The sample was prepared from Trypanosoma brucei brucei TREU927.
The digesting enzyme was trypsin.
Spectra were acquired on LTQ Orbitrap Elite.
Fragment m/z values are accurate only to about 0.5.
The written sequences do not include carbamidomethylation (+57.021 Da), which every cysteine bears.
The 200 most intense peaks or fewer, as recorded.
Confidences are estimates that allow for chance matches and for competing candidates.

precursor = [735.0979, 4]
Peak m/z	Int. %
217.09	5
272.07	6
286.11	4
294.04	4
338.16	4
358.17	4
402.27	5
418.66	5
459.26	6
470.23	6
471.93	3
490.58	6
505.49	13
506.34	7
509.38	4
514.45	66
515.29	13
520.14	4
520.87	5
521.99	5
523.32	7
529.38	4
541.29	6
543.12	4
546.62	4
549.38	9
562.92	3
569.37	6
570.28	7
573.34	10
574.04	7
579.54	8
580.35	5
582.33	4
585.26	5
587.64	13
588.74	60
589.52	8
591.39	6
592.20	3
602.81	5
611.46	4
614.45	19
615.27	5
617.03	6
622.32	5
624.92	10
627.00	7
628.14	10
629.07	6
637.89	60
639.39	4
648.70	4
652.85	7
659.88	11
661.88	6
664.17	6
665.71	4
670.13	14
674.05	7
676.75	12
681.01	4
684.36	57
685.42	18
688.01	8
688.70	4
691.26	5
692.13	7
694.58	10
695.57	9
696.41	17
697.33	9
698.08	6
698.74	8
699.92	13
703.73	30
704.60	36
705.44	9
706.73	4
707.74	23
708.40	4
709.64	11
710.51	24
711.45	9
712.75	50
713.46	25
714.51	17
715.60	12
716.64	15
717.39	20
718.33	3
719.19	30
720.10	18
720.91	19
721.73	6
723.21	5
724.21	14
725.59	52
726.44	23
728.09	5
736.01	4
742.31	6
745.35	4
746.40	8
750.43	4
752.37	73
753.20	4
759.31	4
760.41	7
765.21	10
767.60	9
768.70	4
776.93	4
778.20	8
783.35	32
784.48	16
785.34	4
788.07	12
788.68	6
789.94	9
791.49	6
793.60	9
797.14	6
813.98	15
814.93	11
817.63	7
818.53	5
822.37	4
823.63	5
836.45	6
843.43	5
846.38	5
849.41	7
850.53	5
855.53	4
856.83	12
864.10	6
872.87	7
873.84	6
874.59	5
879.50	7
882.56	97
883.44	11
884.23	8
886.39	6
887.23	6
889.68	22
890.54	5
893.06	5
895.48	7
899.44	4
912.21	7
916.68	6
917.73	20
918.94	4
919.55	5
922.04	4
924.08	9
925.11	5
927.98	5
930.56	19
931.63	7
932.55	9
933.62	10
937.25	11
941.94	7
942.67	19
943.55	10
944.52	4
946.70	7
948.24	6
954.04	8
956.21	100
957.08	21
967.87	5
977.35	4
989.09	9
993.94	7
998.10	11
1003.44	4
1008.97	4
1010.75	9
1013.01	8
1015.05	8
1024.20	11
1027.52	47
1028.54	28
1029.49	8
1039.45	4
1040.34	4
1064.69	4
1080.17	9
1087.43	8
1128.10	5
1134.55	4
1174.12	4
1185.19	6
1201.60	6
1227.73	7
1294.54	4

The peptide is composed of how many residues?
Residues: 24.

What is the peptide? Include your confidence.
RDPSLDPECDVRGEHFPFSFFVQR (near certain)

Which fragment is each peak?
956.21 [b16^2]; 882.56 [b15^2]; 752.37 [y18^3]; 514.45 [y8^2]; 588.74 [b15^3]; 637.89 [b16^3]; 684.36 [b6]; 1027.52 [y8]; 783.35 [y6]; 719.19 [b18^3]; 1028.54 [y8+i]; 889.68 [y22^3]; 720.91 [b12^2 or y11^2]; 930.56 [y7]; 685.42 [b6+i]; 696.41 [y5]; 784.48 [y6+i]; 813.98 [b14^2]; 697.33 [y5+i]; 549.38 [y4]; 931.63 [y7+i]; 272.07 [b2]; 569.37 [b5]; 402.27 [y3]